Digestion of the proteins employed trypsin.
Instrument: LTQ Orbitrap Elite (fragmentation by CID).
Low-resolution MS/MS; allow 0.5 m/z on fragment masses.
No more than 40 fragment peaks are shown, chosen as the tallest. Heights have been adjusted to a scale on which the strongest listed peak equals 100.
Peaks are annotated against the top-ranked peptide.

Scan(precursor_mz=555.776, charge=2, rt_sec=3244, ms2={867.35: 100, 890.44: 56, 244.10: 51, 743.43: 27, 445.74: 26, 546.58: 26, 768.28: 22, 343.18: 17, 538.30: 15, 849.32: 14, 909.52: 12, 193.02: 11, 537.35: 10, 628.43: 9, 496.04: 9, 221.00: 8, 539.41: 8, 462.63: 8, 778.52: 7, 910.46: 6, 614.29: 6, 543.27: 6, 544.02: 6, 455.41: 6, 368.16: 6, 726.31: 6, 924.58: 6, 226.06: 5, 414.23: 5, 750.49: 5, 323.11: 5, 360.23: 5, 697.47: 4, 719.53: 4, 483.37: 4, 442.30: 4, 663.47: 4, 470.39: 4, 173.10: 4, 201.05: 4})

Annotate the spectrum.
y2 244.10, y3 343.18, y4 414.23, y6 628.43, y7 743.43, y8 890.44, y8^2 445.74, b2 221.00, b3 368.16, b7 768.28, b8 867.35, y2-18 226.06, y7-17 726.31, b8-18 849.32, a2 193.02, precursor-18^2 546.58

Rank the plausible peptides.
GYFDDVAVPK, probability 99%

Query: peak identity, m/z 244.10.
The signal at m/z 244.10 is annotated y2: the last 2 residues (PK), charge 1+.

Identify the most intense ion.
Identity of m/z 867.35: b8 - the first 8 residues (GYFDDVAV), charge 1+.

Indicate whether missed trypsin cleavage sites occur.
Zero.

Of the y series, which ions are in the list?
y2, y3, y4, y6, y7 and y8.